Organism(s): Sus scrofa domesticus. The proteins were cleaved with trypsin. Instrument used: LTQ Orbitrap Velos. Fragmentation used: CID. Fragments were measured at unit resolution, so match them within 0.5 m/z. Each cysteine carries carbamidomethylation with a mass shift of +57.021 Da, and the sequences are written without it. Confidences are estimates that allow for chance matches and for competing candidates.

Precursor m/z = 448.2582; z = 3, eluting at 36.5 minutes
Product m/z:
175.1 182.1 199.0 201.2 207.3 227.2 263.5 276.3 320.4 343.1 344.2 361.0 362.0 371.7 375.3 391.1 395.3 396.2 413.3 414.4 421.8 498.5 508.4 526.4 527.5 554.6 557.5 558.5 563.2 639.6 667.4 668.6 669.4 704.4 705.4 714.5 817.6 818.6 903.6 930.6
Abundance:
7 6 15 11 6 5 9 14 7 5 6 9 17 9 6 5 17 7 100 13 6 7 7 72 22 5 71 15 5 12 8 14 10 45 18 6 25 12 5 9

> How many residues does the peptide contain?
It contains 11 residues.

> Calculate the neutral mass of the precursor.
A neutral mass of 1341.753 Da follows from (m/z − 1.00728) × 3.

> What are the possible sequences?
- LRASEFILHTR 0.99

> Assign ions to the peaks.
  175.1 y1
  207.3 y3++
  276.3 y2
  320.4 y5++
  395.3 y3-H2O
  413.3 y3
  414.4 y3 iso1
  508.4 y4-H2O
  526.4 y4
  527.5 y4 iso1
  557.5 b5
  558.5 b5 iso1
  639.6 y5
  704.4 b6
  705.4 b6 iso1
  817.6 b7
  818.6 b7 iso1
  930.6 b8

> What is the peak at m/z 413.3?
m/z 413.3, ion y3, the last 3 residues (HTR), charge 1+.

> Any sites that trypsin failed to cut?
1 missed, following R2.

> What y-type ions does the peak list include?
y1, y2, y3, y4 and y5.